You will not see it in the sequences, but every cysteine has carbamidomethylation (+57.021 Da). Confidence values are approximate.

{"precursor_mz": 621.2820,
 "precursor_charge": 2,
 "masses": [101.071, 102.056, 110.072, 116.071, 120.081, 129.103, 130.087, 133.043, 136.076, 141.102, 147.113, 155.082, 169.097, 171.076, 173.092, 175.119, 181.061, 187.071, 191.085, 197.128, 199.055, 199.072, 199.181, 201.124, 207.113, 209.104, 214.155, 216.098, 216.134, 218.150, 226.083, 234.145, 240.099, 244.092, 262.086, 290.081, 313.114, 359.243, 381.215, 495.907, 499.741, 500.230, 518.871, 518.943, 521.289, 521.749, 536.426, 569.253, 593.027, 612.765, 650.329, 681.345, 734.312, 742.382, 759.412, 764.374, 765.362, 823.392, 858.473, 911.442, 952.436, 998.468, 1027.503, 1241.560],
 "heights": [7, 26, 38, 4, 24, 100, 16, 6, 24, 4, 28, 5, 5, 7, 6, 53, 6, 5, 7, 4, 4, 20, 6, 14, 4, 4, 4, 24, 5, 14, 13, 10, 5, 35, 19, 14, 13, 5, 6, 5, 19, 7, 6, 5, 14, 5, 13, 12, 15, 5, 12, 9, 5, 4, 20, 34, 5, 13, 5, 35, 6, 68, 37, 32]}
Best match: NESFNESMKR (confidence 99%)
Mods: none
Bond coverage: 6 of 9
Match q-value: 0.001
From protein: Paraflagellar rod component (Tb10.6k15.1510, Q38A81)
Residues: 165-174
Organism: Trypanosoma brucei
Order not fixed by the main ion series: N1-E2, S7-K9
Fragment ions:
y8	998.47
y1	175.12
y7	911.44
b2	244.09
y6	764.37
prec	1241.56
immonium E	102.06
a2	216.10
immonium F	120.08
y8 2+	499.74
y4	521.29
b3-H2O	313.11
b2-H2O	226.08
y5	650.33
prec-NH3 2+	612.77

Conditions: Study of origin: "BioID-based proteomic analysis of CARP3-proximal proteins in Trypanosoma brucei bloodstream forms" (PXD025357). The sample material stems from Trypanosoma brucei. Experimental condition: material: cells; time: bloodstream form. The peptides result from digestion with trypsin. The peptides were measured on Q Exactive. These are deconvoluted peaks, so an ion of higher charge, the precursor included, can appear at its 1+ m/z.